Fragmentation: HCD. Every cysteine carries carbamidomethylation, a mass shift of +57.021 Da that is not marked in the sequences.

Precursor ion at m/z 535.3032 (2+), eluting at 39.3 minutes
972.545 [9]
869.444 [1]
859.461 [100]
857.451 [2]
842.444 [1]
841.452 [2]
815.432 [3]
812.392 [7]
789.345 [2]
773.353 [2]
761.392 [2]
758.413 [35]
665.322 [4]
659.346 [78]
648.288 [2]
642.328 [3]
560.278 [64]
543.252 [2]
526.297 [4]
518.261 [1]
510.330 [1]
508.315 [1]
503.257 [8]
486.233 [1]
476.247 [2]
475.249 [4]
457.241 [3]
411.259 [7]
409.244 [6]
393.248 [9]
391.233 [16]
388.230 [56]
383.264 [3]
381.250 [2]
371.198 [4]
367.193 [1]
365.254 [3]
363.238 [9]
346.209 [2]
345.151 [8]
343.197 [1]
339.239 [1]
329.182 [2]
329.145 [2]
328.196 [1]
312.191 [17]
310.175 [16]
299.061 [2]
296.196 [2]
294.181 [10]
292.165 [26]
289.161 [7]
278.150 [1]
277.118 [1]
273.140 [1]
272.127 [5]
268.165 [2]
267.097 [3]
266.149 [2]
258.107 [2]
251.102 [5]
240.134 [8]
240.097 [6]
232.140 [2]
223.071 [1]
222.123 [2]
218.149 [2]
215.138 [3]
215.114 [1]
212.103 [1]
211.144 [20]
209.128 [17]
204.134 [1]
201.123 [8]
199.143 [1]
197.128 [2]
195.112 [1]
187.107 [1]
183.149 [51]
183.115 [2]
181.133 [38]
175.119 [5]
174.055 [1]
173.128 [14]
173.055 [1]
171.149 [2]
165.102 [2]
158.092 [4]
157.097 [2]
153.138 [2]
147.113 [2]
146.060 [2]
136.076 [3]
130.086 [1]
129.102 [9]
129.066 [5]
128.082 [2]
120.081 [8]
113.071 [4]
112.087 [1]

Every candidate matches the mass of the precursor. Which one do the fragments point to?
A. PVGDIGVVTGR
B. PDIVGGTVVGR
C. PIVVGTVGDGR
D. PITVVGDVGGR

D; PITVVGDVGGR.

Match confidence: 0.99
Assigned peaks: 112.09: imm(R-NH3), 129.10: int(VG-CO), 157.10: int(VG), 158.09: y1-NH3, 171.15: int(VV-CO), 173.06: int(GD), 173.13: int(TV-CO), 175.12: y1, 183.15: a2, 197.13: int(IT-H2O), 199.14: int(VV), 201.12: int(TV), 211.14: b2, 215.11: y2-NH3, 215.14: int(IT), 232.14: y2, 272.13: y6-NH3++, 289.16: y3, 294.18: b3-H2O, 312.19: b3, 329.15: int(GDVG), 383.26: a4, 388.23: y4, 393.25: b4-H2O, 411.26: b4, 486.23: y5-NH3, 503.26: y5, 510.33: b5, 526.30: p-H2O++, 543.25: y6-NH3, 560.28: y6, 659.35: y7, 758.41: y8, 841.45: y9-H2O, 859.46: y9, 972.55: y10